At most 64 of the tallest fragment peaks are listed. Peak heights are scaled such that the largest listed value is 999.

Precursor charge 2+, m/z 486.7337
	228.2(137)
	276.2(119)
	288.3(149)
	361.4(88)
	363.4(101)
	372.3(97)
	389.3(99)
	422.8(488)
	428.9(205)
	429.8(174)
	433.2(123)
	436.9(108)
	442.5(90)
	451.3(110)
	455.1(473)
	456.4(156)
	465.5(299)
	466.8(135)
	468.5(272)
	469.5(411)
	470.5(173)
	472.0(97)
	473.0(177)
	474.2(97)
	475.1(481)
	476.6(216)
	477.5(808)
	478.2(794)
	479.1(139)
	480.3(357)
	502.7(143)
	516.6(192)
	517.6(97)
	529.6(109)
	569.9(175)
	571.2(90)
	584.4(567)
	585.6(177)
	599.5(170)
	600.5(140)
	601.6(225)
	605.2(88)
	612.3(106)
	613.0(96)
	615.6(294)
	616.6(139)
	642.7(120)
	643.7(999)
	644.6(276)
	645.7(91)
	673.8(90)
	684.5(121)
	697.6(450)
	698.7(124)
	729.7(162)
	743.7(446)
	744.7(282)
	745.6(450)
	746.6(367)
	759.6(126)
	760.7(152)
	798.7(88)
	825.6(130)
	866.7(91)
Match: AGM(ox)IDFFR
Assignment confidence: 99%
Close rivals: -
Mods: oxidation on M3
Chemical formula: C44H65N11O12S
Precursor mass error: -0.7 ppm
Matched intensity: 24%
Cleavages seen: 5 of 7
Neutral mass: 971.453 Da
Marked peaks: 469.5 = y3; 584.4 = y4; 697.6 = y5; 422.8 = y6++; 276.2 = b3; 389.3 = b4; 798.7 = b7; 477.5 = parent-H2O++; 470.5 = y3 13C; 585.6 = y4 13C; 698.7 = y5 13C

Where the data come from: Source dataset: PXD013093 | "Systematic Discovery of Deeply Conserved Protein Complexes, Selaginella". The sample comes from Selaginella moellendorffii. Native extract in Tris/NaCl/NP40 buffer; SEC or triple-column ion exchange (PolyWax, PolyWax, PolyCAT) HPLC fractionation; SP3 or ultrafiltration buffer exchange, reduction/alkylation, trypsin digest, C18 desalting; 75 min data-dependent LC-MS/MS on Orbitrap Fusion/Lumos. Sample conditions: run type: fraction series; material: green tissue; extract: native protein extract, size exclusion chromatography; fraction: SEC fraction 12. The protein sample was treated with trypsin for digestion. The instrument was Orbitrap Fusion Lumos. MS2 resolution: low (0.5 m/z tolerance).